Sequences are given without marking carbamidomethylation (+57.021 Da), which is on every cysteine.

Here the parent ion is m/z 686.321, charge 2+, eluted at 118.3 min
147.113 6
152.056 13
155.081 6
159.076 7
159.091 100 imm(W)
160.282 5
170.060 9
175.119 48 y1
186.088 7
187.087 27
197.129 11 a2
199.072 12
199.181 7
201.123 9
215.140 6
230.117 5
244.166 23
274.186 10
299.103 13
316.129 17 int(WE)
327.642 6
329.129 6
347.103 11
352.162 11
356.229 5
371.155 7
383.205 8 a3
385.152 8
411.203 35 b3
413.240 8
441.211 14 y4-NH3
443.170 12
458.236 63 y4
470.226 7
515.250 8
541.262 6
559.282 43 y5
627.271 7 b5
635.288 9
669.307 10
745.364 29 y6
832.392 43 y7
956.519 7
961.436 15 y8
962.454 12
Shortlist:
- (pyro)-QIWESWTPADR - confident, 99%
Chemical formula: C63H86N16O19
Explained intensity: 59%
Bonds covered: 6 of 10
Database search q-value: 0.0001
Protein: TRAP dicarboxylate transporter, DctP subunit (Rmet_1150, Q1LP90)
Residues: 251-261
Observed mass: 1370.627 Da
Residues the ladder does not order: Q1-W3, P8-D10

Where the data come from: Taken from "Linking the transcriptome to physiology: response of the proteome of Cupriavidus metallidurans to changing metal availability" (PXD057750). The sample was prepared from Cupriavidus metallidurans CH34. Experimental condition: medium: Tris-buffered mineral salt medium with sodium gluconate. The protease used was trypsin. How were the spectra acquired? On Orbitrap Exploris 480, using HCD.